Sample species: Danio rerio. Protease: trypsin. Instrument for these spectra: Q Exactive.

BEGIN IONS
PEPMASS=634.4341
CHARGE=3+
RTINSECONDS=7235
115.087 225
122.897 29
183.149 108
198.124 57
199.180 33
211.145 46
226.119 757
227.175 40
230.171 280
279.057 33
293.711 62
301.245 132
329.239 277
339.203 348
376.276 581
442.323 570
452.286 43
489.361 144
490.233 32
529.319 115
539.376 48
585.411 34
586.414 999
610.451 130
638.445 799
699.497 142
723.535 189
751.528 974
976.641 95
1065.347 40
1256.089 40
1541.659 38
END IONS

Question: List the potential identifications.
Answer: [TMT6plex]-VLPVIPQLIIPIK[TMT6plex]
Conf.: 99%

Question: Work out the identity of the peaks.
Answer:
LP-CO internal	183.149
PQ-CO internal	198.124
LI-CO internal	199.180
LP internal	211.145
PQ internal	226.119
LI internal	227.175
whole tag	230.171
y3 2+	293.711
a1	301.245
b1	329.239
IPQ internal	339.203
y1	376.276
b2	442.323
IPQL internal	452.286
y2	489.361
b3	539.376
y3	586.414
a4	610.451
b4	638.445
y4	699.497
a5	723.535
b5	751.528
b7	976.641

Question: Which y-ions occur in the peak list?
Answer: y1, y2, y3 and y4.